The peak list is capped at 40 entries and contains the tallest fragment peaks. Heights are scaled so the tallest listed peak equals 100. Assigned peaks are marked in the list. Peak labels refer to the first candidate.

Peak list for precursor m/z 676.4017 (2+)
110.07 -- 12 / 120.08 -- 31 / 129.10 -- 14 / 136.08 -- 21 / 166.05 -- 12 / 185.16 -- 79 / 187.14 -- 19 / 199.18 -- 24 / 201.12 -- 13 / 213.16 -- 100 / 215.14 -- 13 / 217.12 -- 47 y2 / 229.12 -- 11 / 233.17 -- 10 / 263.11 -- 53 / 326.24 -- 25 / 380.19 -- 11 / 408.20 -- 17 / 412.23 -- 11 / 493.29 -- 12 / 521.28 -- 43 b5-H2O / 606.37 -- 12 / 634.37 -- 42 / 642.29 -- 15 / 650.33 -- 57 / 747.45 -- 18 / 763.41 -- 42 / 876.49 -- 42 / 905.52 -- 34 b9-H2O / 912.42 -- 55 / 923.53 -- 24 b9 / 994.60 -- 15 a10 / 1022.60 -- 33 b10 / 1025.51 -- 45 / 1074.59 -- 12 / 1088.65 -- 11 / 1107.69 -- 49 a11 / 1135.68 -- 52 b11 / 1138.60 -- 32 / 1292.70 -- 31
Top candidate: GIDRPAIVTVLPT
Match probability: 0.65

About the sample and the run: enzyme=trypsin. Data were collected on Orbitrap Exploris 480.